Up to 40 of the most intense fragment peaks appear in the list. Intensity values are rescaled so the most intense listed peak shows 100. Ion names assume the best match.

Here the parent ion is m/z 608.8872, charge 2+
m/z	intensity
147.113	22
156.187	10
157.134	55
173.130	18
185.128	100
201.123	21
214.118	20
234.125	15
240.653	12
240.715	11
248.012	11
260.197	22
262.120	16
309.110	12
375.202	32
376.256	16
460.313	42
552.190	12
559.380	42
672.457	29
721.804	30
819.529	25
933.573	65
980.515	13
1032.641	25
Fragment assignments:
147.113,y1
260.197,y2
460.313,y4
559.380,y5
672.457,y6
819.529,y7
933.573,y8
1032.641,y9
185.128,b2
157.134,a2
173.130,internal-SL-CO
201.123,internal-SL
214.118,internal-VN
234.125,internal-NF-CO
262.120,internal-NF
375.202,internal-NFL
Proposed peptide: LAVNFLVSLLK
Confidence: almost certain
PTMs: none | Monoisotopic mass: 1215.7591 Da | Cleavages seen: 8 of 10 | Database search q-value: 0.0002 | Species: Homo sapiens | Precursor neutral mass: 1215.760 Da | Peptide ends: one end was not made by the enzyme

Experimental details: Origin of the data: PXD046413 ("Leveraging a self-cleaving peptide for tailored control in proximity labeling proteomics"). Organism of origin: Homo sapiens. Sample conditions: material: cells; extract: streptavidin pull-down of biotinylated proteins. The peptides come from proteins digested with trypsin. What were the spectra measured on? Q Exactive HF. These are deconvoluted peaks, so an ion of higher charge, the precursor included, can appear at its 1+ m/z.